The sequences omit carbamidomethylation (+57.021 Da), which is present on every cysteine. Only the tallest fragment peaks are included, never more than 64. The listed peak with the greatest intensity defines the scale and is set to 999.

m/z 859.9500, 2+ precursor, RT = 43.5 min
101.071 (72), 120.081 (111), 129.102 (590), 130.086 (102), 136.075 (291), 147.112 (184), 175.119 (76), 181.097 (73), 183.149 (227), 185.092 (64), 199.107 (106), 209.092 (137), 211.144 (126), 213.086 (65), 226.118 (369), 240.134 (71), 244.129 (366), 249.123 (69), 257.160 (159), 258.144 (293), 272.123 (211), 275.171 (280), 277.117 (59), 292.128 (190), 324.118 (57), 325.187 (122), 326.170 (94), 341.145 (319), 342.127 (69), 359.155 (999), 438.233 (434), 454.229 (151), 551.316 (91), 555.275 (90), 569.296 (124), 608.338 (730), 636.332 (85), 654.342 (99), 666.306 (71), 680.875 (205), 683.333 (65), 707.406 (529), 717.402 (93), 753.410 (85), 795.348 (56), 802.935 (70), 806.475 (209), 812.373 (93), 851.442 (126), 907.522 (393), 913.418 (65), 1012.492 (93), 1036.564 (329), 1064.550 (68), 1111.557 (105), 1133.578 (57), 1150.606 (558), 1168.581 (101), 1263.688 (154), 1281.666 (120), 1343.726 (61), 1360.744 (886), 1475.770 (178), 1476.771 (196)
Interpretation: N[+0.9840]KDPLNETVVGLYQK, probability 0.99
Modifications: deamidation on N1
Molecular formula: C76H123N19O26
Intensity explained: 89%
Observed mass: 1717.885 Da
Residues the ladder does not order: N1-K2
Ions assigned: imm. Q (101.071) | y1-H2O (129.102) | y1-NH3 (130.086) | imm. Y (136.075) | y1 (147.112) | internal PL-CO (183.149) | internal DP-CO (185.092) | internal PL (211.144) | internal DP (213.086) | b2-H2O (226.118) | b2 (244.129) | y2-H2O (257.160) | y2-NH3 (258.144) | y2 (275.171) | internal YQ (292.128) | internal PLN (325.187) | internal DPL (326.170) | b3-H2O (341.145) | b3-NH3 (342.127) | b3 (359.155) | y3 (438.233) | internal PLNE (454.229) | y4 (551.316) | internal PLNET (555.275) | b5 (569.296) | y5 (608.338) | internal PLNETV (654.342) | b6-NH3 (666.306) | y12++ (680.875) | b6 (683.333) | y6 (707.406) | b7-NH3 (795.348) | y7 (806.475) | b7 (812.373) | prec-NH3++ (851.442) | y8 (907.522) | b8 (913.418) | b9 (1012.492) | y9 (1036.564) | b10 (1111.557) | y10-NH3 (1133.578) | y10 (1150.606) | b11 (1168.581) | y11 (1263.688) | b12 (1281.666) | y12-NH3 (1343.726) | y12 (1360.744) | y13 (1475.770) | y13 M+1 (1476.771)

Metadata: Species sampled: Homo sapiens. Sample conditions: material: right atrium biopsy; clinical group: mitral valve regurgitation; fraction: 12. Cleavage enzyme: trypsin. The spectra come from Q Exactive, and fragmentation was by HCD.